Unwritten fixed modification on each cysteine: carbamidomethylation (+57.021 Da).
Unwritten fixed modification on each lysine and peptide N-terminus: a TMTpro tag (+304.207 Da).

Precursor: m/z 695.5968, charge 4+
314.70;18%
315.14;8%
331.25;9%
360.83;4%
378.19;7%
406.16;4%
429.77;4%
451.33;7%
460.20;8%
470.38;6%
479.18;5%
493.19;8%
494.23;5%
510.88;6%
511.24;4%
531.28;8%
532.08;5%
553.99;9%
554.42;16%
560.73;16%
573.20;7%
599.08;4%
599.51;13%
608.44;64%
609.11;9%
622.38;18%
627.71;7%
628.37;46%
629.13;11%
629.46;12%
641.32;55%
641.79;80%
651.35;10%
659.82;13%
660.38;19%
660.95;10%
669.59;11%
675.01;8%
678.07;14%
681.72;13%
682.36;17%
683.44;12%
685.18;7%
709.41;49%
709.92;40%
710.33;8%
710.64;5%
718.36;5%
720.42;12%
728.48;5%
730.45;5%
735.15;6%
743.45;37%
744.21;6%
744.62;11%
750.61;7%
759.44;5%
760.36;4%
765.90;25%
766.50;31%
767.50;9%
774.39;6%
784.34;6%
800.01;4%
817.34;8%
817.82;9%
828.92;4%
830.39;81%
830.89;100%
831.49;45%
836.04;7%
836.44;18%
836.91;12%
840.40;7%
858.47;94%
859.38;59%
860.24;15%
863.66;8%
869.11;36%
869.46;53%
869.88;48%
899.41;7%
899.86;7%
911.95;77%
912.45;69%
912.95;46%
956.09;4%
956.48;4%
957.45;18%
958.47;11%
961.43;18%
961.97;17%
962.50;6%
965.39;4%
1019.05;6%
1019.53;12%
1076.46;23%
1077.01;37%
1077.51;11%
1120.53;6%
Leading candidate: GGFDAVLCHGVLEYVDDPAEGVR, 0.99
Formula: C116[13C]7H188N30[15N]2O39S
Calculated monoisotopic mass: 2778.3608 Da
Explained intensity: 34%
Cleavages seen: 11 of 22
From protein: S-adenosylmethionine-dependent methyltransferase (KY5_2078c, A0A291Q6G1)
Residues: 124-146
Measured neutral mass: 2778.358 Da
Residues whose order the peaks leave open: G1-G10, G21-R23
Fragment matches:
| m/z | ion |
|---|---|
| 314.70 | y6++ |
| 331.25 | y3 |
| 460.20 | y4 |
| 531.28 | y5 |
| 628.37 | y6 |
| 659.82 | b10++ |
| 709.41 | b11++ |
| 743.45 | y7 |
| 765.90 | b12++ |
| 830.89 | b13++ |
| 840.40 | y8-H2O |
| 858.47 | y8 |
| 859.38 | y8 isotope |
| 911.95 | b14++ |
| 957.45 | y9 |
| 958.47 | y9 isotope |
| 961.43 | b15++ |
| 1019.05 | b16++ |
| 1077.01 | b17++ |
| 1120.53 | y10 |

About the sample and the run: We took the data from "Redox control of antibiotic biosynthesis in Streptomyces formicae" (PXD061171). This one is from Streptomyces formicae. Sample details: material: whole-cell biomass; medium: SFM agar; time: 5 days growth. Digestion of the proteins employed trypsin. MS/MS on Orbitrap Eclipse, fragmentation by CID. Fragments were measured at unit resolution, so match them within 0.5 m/z.